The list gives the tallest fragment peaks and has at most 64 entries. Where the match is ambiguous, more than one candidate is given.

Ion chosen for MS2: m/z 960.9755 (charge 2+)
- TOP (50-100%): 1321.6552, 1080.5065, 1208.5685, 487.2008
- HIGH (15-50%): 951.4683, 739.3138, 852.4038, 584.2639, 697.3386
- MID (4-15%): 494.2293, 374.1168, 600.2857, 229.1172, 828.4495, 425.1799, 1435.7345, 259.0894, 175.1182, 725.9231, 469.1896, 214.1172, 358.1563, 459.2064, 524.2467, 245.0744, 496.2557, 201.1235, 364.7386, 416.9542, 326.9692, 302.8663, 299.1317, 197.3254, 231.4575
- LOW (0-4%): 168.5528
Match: IDEEILQEVINMGFDR (0.99)
Modified residues: none
Formula: C83H133N21O29S
Bonds covered: 11 of 15
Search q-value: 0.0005
Neutral mass: 1919.936 Da
Order not shown by the fragments: I1-D2, N11-M12, G13-D15
Peaks accounted for: 1321.6552 is y11, 1080.5065 is y9, 1208.5685 is y10, 487.2008 is b4, 951.4683 is y8, 739.3138 is y6, 852.4038 is y7, 494.2293 is y4, 374.1168 is internal-DEE, 600.2857 is b5, 229.1172 is b2, 259.0894 is internal-EE, 175.1182 is y1, 469.1896 is b4-H2O, 358.1563 is b3, 459.2064 is a4, 245.0744 is internal-DE, 201.1235 is a2

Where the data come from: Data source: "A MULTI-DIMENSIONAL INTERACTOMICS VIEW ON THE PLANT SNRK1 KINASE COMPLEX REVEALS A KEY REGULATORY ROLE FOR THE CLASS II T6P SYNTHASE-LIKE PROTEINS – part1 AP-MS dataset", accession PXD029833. Organism(s): Arabidopsis thaliana. Protein digestion was performed with trypsin.